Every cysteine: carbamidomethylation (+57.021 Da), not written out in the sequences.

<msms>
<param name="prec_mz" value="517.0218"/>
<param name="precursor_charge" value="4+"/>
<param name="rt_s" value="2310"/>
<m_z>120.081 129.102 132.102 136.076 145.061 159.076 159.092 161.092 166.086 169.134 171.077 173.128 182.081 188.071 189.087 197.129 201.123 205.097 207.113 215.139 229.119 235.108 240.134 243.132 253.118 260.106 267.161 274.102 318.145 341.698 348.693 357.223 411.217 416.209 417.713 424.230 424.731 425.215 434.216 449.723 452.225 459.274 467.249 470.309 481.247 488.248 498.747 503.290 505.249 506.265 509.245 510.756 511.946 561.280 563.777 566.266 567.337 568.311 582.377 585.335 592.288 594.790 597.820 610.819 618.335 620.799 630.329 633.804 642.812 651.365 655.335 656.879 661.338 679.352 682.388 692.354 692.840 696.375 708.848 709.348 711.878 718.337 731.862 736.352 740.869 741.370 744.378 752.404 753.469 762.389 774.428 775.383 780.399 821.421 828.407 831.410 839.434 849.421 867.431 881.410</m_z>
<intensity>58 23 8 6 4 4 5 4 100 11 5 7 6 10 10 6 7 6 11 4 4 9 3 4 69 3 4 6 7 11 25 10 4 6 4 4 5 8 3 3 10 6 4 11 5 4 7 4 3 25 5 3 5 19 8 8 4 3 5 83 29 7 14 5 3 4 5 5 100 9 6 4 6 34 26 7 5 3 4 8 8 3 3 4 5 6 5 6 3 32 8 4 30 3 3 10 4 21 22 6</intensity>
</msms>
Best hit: RTVLDPVTGDLSDTRTRY, very high, 99%
Molecular formula: C87H145N27O31; Calculated monoisotopic mass: 2064.0600 Da; Precursor mass error: -0.9 ppm; Cleavages seen: 11 of 17; Protein's organism: Homo sapiens; Precursor neutral mass: 2064.058 Da; Order not fixed by the main ion series: R1-V3, S12-D13, T14-R17
Explained peaks: y1 +Y = 182.08, y5 = 696.38, y5++ = 348.69, y7++ +SD = 449.72, y8++ +L = 506.27, y9++ +D = 563.78, y10++ +G = 592.29, y11++ +T = 642.81, y13++ +PV = 740.87, b3 +RTV = 357.22, b4 +L = 470.31, b5 +D = 585.34, b6 +P = 682.39, b6++ = 341.70, y5-NH3 = 679.35, y7-NH3 = 881.41, y11-H2O++ = 633.80, y13-H2O++ = 731.86, b5-NH3 = 568.31, int(TGD) = 274.10, imm(Y) = 136.08, y13++ isotope = 741.37

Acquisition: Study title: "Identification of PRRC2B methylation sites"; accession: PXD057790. The material is from Homo sapiens. The study asks whether arginines in the RG-rich regions of the human RNA-binding protein PRRC2B are methylated. HA-tagged PRRC2B was immunoprecipitated from transfected HEK 293T cells, digested with chymotrypsin and analysed by LC-MS/MS to map methylated arginines. Sample details: strain: HEK 293T; extract: chymotrypsin digest. The protease used was chymotrypsin. Instrument and fragmentation method: Q Exactive, HCD.